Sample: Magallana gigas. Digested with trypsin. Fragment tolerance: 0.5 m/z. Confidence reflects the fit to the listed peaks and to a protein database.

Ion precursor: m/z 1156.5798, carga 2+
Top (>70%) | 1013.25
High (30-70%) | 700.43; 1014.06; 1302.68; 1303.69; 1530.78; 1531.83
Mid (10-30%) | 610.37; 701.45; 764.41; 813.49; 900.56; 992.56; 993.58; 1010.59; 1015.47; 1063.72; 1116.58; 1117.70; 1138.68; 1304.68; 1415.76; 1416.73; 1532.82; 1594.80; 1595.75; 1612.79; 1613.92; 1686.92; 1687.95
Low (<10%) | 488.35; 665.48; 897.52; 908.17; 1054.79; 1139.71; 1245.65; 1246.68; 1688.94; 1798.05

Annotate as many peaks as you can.
y4: 488.35
b7-18: 665.48
y6: 700.43
y6 isotope: 701.45
b8-18: 764.41
y7: 813.49
b9: 897.52
y8: 900.56
y17^2+: 908.17
b10-18: 992.56
b10: 1010.59
y19^2+: 1013.25
y9: 1015.47
y20-18^2+: 1054.79
y20^2+: 1063.72
y10: 1116.58
y10 isotope: 1117.70
y11: 1245.65
y12: 1302.68
y12 isotope: 1303.69
y13: 1415.76
y13 isotope: 1416.73
y14: 1530.78
y14 isotope: 1531.83
b16-18: 1594.80
b16: 1612.79
b16 isotope: 1613.92
y16: 1686.92
y16 isotope: 1687.95

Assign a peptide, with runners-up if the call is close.
* EGTPLQGVDLGETDSLPDVLEK: 0.99

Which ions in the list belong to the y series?
y4, y6, y7, y8, y9, y10, y11, y12, y13, y14, y16, y17, y19 and y20.

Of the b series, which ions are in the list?
b9, b10 and b16.

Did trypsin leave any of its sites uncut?
None were missed.

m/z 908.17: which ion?
The ion at m/z 908.17 is y17^2+, corresponding to the last 17 residues (QGVDLGETDSLPDVLEK), charge 2+.